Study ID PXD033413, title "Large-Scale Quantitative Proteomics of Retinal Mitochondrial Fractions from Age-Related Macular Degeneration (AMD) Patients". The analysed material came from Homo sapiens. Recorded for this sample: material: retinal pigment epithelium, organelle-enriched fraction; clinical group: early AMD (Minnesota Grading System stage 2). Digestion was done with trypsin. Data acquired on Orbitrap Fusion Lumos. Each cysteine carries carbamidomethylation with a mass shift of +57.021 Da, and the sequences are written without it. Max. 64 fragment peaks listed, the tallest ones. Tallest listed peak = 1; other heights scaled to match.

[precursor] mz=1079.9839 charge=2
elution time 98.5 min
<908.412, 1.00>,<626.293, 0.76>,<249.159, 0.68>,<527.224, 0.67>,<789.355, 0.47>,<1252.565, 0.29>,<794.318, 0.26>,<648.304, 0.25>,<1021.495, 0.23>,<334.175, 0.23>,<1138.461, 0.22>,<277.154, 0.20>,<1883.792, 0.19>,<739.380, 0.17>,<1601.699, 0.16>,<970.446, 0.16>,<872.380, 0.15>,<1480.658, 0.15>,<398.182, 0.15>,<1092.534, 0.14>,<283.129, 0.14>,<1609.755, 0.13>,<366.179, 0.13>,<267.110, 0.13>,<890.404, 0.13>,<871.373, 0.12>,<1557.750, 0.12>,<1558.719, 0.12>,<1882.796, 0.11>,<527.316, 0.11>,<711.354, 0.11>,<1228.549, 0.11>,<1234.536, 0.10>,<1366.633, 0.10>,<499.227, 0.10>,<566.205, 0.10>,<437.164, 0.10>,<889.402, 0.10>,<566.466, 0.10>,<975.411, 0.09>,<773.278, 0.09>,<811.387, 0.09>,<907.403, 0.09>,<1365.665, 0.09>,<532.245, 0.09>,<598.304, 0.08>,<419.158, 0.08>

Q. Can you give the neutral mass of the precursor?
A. 2157.953 Da, which is the difference m/z − 1.00728 multiplied by 2.

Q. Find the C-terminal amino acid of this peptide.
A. Residue: threonine (T).

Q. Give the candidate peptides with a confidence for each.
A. IYGSEEDLCALPYHEVYT
Assignment confidence: firm, 99%
Competing matches: none found

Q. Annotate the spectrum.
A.
249.16 a2
267.11 int(HE)
277.15 b2
283.13 y2
334.18 b3
366.18 int(HEV)
398.18 int(PYH)
437.16 int(YGSE)
527.22 int(PYHE)
626.29 int(PYHEV)
648.30 y5
789.36 int(PYHEVY)
794.32 b7
890.40 y7-H2O
907.40 b8
908.41 y7
1021.50 y8
1092.53 y9
1138.46 b10
1252.57 y10
1882.80 y16
1883.79 y16+i

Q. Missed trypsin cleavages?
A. Missed cleavages: none.

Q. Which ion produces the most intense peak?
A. The peak at m/z 908.412 comes from y7, that is, the last 7 residues (PYHEVYT), charge 1+.